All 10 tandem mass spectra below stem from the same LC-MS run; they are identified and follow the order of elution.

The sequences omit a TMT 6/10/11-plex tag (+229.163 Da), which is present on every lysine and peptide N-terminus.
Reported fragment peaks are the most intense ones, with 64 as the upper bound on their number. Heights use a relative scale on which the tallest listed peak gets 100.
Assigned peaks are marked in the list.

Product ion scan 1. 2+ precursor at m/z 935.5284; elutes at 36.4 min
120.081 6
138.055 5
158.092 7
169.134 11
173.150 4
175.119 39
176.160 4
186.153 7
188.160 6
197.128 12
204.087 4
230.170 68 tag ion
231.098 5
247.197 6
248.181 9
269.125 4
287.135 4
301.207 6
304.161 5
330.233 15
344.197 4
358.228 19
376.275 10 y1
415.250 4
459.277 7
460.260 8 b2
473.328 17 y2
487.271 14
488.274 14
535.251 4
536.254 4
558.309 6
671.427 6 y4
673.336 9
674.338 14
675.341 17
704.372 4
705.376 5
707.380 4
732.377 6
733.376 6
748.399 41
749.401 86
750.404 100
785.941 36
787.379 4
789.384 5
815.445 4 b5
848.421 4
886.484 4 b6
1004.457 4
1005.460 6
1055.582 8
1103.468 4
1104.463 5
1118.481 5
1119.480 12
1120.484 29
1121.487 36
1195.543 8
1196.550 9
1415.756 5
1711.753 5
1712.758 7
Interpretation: TELQNAANQPTPK
Chance of being right: 0.90
Next best: -

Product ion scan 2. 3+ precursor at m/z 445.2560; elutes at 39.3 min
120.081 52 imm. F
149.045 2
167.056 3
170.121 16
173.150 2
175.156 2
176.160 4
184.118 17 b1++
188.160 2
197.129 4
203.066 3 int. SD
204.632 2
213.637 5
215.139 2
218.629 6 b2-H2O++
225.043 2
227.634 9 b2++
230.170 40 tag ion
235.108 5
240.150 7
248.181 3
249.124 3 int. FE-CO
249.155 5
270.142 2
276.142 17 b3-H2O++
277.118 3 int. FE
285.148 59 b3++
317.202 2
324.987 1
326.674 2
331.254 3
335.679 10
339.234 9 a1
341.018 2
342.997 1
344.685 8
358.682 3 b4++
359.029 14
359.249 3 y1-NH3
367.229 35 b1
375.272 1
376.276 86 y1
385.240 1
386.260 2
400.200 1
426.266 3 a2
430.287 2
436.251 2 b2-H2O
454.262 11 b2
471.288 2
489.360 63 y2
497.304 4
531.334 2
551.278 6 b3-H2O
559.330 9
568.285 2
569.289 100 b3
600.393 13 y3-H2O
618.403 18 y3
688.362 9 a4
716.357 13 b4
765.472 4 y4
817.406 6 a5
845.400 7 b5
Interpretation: HSDFELK
Chance of being right: 0.99
Next best: -

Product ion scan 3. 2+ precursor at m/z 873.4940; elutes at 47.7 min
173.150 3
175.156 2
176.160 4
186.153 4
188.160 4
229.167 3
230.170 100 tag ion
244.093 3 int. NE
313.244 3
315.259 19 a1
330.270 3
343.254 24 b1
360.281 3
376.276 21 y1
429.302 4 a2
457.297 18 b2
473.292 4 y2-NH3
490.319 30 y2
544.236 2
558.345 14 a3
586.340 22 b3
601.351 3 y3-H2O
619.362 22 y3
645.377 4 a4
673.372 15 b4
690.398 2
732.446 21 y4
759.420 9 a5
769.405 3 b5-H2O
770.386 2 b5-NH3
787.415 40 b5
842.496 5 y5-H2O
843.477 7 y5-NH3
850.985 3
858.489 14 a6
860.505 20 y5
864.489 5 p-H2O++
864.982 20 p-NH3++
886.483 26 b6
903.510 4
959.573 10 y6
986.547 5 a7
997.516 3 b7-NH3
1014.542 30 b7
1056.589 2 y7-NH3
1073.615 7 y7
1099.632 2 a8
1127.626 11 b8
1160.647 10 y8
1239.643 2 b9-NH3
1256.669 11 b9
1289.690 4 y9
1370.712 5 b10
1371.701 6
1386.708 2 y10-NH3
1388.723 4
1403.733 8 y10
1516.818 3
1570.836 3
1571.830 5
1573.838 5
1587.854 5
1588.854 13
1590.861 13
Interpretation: LNESNVQLENK
Chance of being right: 0.99
Next best: -

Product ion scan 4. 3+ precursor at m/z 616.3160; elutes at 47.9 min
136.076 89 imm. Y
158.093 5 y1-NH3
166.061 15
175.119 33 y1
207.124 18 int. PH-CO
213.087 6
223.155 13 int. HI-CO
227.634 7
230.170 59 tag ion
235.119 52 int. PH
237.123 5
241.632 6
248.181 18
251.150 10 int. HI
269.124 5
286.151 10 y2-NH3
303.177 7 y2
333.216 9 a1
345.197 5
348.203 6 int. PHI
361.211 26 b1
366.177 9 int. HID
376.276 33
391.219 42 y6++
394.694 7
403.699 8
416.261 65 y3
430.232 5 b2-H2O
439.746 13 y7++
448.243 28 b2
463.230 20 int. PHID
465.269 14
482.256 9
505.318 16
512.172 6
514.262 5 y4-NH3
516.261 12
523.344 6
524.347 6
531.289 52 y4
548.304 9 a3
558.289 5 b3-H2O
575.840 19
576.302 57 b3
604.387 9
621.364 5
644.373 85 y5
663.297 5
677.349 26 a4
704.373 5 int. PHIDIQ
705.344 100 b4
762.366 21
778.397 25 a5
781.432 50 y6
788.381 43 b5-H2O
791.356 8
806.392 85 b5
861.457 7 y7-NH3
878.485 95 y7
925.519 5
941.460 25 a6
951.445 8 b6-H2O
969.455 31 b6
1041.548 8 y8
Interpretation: MSQETYPHIDIQR
Chance of being right: 0.99
Next best: -

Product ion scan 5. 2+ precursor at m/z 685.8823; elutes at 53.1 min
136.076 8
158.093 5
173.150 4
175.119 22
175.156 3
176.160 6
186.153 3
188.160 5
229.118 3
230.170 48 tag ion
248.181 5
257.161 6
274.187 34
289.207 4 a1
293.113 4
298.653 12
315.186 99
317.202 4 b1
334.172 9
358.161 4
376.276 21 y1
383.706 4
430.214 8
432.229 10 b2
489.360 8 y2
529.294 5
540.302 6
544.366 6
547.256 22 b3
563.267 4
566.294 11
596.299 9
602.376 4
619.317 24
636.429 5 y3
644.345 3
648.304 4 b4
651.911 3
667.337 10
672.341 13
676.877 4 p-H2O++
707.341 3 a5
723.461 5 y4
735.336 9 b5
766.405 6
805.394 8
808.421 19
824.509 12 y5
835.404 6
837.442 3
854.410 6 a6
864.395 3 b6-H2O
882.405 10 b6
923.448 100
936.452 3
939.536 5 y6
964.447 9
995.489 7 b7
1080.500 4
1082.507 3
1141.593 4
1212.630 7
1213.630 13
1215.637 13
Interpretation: SDDTSFLK
Chance of being right: 0.99
Next best: -

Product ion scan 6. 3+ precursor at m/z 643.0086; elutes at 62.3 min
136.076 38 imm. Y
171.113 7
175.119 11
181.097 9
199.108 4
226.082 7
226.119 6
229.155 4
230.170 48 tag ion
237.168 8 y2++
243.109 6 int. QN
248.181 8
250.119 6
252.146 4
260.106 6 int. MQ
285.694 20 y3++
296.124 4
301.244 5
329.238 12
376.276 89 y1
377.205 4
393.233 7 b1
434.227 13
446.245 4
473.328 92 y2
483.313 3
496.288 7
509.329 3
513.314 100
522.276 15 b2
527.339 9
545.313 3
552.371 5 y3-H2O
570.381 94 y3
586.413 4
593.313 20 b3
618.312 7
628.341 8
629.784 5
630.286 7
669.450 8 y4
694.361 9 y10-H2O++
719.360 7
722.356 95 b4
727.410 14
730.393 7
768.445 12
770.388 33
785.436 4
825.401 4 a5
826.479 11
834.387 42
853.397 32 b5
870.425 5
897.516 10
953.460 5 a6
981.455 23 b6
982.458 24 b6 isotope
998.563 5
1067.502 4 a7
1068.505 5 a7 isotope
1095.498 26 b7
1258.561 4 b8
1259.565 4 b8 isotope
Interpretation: YEAEMQNYVPPK
Chance of being right: 0.99
Next best: -

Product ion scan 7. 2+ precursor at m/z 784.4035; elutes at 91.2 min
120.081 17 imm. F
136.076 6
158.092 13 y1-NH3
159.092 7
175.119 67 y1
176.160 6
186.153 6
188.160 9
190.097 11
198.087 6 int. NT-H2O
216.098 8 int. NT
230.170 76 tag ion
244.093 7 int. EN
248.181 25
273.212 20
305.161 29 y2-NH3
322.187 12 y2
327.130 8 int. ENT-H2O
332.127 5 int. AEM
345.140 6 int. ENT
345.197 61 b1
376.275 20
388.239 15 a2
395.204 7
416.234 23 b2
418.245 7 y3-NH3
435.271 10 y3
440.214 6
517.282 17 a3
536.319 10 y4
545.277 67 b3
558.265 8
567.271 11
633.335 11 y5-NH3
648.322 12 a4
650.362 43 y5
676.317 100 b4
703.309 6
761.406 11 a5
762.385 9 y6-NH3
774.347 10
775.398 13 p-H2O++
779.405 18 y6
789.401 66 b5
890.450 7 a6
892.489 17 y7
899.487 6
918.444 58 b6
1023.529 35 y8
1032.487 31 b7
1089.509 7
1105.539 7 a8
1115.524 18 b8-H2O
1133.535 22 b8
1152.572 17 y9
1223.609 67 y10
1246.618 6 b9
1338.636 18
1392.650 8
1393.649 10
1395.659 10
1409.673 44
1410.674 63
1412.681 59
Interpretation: DAEMIENTLFR
Chance of being right: 0.99
Next best: -

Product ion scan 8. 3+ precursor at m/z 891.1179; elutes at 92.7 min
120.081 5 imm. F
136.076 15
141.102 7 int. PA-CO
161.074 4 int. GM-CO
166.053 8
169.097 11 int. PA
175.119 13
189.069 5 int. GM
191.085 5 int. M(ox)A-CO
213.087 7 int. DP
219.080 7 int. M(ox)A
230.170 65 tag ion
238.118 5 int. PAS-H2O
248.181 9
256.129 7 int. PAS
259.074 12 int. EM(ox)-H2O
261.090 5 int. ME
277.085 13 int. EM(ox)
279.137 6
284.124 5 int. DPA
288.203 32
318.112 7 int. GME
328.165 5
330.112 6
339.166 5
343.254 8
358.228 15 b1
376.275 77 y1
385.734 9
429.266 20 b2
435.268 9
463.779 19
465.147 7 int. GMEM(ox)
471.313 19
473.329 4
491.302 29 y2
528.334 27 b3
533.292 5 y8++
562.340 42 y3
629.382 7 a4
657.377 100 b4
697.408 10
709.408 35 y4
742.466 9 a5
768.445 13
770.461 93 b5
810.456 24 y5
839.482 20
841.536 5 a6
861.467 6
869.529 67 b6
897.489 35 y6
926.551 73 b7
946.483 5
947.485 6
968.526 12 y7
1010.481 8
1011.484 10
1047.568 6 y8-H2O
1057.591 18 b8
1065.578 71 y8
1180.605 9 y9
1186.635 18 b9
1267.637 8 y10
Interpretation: QAVEIVGMEM(ox)ASDPASTFADK
Chance of being right: 0.99
Next best: -

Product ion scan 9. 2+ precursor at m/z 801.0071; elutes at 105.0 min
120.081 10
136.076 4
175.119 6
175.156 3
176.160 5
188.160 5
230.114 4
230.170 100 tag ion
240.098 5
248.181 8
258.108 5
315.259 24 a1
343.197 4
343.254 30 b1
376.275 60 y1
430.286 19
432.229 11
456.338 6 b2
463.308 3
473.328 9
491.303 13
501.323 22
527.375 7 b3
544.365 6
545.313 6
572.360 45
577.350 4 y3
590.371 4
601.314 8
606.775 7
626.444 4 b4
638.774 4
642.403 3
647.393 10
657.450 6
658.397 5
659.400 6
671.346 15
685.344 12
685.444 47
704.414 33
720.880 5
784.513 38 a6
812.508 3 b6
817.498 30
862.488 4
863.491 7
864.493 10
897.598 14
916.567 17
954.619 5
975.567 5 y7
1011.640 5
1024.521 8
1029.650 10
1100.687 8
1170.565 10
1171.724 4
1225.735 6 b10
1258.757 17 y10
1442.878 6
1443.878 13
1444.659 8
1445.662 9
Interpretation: ILAVGELVSNK
Chance of being right: 0.98
Next best: -

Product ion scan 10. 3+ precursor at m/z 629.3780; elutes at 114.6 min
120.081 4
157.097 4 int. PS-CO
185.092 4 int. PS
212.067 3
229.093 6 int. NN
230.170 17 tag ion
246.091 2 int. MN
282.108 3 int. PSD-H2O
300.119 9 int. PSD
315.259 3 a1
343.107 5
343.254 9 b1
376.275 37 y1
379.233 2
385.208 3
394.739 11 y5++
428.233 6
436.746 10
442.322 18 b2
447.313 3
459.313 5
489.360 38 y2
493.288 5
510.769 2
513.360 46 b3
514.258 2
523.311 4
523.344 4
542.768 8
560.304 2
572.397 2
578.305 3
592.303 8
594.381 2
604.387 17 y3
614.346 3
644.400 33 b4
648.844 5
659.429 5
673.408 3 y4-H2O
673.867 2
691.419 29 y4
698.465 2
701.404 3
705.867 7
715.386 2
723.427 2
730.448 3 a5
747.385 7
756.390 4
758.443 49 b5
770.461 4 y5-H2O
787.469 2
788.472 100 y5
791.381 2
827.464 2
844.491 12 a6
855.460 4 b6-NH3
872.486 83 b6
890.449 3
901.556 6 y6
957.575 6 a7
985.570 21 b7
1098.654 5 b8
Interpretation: LVAMNNLLPSDIK
Chance of being right: 0.99
Next best: -

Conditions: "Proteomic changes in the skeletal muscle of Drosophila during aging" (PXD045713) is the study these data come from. The origin of the sample is Drosophila melanogaster. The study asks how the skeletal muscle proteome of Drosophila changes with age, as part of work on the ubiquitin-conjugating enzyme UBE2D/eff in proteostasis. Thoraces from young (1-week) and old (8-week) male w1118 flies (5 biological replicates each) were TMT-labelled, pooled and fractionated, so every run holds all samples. The sample: run type: fraction series; strain: w1118; material: thorax (skeletal muscle), male; mixed conditions: age 1 week and 8 weeks; fraction: 13. Proteolysis: trypsin. Tandem mass spectra were obtained on Orbitrap Fusion by means of HCD fragmentation.